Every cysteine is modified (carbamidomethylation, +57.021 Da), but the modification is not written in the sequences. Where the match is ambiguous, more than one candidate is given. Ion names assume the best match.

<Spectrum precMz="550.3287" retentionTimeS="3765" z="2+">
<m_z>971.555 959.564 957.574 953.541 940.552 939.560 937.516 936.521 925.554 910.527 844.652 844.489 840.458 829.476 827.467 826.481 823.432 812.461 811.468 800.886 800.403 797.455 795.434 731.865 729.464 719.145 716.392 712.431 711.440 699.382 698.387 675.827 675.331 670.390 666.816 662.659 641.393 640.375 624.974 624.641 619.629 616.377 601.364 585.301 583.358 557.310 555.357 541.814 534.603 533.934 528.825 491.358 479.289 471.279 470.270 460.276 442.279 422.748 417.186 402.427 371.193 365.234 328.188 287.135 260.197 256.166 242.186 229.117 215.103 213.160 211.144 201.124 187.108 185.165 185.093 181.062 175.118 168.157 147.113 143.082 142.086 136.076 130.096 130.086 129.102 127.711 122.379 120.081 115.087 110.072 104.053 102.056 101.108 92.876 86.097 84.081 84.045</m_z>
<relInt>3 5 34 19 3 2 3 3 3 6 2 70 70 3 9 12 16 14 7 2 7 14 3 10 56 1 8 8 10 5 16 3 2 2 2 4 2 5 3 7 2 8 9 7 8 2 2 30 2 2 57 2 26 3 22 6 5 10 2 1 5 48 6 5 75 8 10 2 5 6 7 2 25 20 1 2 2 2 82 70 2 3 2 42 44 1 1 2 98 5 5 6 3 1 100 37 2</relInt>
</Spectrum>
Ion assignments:
- 147.11: y(1) +K
- 260.20: y(2) +L
- 460.28: y(4) +AE
- 616.38: y(5) +R
- 729.46: y(6) +L
- 365.23: y(6)^2
- 844.49: y(7) +D
- 422.75: y(7)^2
- 957.57: y(8) +I
- 479.29: y(8)^2
- 143.08: b(1) +[+43.0058]-V
- 256.17: b(2) +I
- 371.19: b(3) +D
- 640.38: b(5) +LR
- 840.46: b(7) +AE
- 953.54: b(8) +L
- 129.10: y(1)-H2O
- 130.09: y(1)-NH3
- 242.19: y(2)-H2O
- 712.43: y(6)-NH3
- 826.48: y(7)-H2O
- 827.47: y(7)-NH3
- 939.56: y(8)-H2O
- 940.55: y(8)-NH3
- 823.43: b(7)-NH3
- 936.52: b(8)-NH3
- 115.09: a(1)
- 812.46: a(7)
- 541.81: precursor-NH3^2
- 201.12: int ID-CO
- 229.12: int ID
- 470.27: int LRAE
- 84.05: Imm-E-H2O
- 84.08: Imm-K-NH3
- 86.10: Imm-L/I
- 101.11: Imm-K
- 102.06: Imm-E
Call: [+43.0058]-VIDLRAELK
Reliability: 99%
PTMs: carbamylation on the N-terminus
Molecular formula: C48H86N14O15
Mass error: +2.9 ppm
From protein: Scaffold attachment factor B2 (SAFB2, Q14151)
Protein positions: 35-43
Taxon: Homo sapiens
Precursor neutral mass: 1098.643 Da
Order not shown by the fragments: A6-E7

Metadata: The biological material was derived from Homo sapiens. Protease for the digest: trypsin. Method used for fragmentation: HCD.